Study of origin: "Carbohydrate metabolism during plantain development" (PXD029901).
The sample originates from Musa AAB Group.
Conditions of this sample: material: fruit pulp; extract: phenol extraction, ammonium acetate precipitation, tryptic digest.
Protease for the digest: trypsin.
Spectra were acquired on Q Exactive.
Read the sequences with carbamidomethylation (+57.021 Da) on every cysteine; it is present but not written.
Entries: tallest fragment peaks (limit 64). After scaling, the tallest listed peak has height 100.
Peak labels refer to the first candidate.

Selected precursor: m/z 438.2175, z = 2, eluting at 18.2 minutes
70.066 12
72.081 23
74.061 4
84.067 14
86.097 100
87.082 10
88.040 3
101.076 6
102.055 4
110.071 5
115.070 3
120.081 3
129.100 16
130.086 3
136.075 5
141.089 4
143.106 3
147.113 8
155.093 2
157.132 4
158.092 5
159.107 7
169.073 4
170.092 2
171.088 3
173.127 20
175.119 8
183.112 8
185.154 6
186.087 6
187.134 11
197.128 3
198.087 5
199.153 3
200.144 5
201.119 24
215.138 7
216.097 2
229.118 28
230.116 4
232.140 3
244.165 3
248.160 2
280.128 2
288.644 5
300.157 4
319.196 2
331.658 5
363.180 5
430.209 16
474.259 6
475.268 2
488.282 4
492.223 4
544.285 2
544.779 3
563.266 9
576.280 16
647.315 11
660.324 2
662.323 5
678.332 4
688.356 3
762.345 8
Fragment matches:
  147.113 y1
  319.196 y3
  576.280 y5
  288.644 y5^2+
  647.315 y6
  762.345 y7
  229.118 b2
  300.157 b3
  130.086 y1-NH3
  280.128 y5-NH3^2+
  70.066 imm. P
  74.061 imm. T
  86.097 imm. L/I
  88.040 imm. D
Proposed peptide: LDAPCTAK (confidence 0.99)
PTMs: only the fixed ones | Precursor error: -1.6 ppm | Share of listed intensity explained: 40% | Cleavages seen: 5 of 7 | Precursor neutral mass: 874.420 Da